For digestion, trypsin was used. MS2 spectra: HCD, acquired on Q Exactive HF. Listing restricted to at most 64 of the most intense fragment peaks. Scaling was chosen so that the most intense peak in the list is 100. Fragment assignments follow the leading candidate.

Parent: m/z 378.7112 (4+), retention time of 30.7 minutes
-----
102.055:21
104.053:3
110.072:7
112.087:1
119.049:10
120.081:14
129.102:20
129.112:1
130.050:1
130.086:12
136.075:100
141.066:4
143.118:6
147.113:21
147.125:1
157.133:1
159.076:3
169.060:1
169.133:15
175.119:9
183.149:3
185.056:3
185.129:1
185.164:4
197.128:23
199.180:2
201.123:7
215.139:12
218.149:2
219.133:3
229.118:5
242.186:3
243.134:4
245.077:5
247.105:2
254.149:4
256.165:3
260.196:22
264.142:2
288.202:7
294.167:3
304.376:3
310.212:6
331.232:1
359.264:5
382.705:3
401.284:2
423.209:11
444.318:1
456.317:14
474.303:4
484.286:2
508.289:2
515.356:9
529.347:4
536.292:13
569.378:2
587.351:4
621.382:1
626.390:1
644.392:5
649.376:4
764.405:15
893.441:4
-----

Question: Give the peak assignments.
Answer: immonium E at 102.055, immonium H at 110.072, immonium R-NH3 at 112.087, y1-H2O at 129.102, a1 at 129.112, y1-NH3 at 130.086, immonium Y at 136.075, y1 at 147.113, internal PV-CO at 169.133, internal PV at 197.128, internal LD-CO at 201.123, internal EL-CO at 215.139, internal LD at 229.118, y2-H2O at 242.186, internal EL at 243.134, internal DE at 245.077, y2 at 260.196, b2 at 294.167, internal PVL at 310.212, y3 at 359.264, b6^2+ at 382.705, b3 at 423.209, y4 at 456.317, b4 at 536.292, a5 at 621.382, b5 at 649.376, b6 at 764.405, b7 at 893.441

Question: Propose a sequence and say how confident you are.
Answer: RHELLDEYPVLK (0.99)

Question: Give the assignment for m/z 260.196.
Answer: Ion y2 is the peak at m/z 260.196: the last 2 residues (LK), charge 1+.

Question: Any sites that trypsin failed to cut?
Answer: 1 missed: after R1.

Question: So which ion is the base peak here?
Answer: That's immonium Y at m/z 136.075, in other words the immonium ion of tyrosine.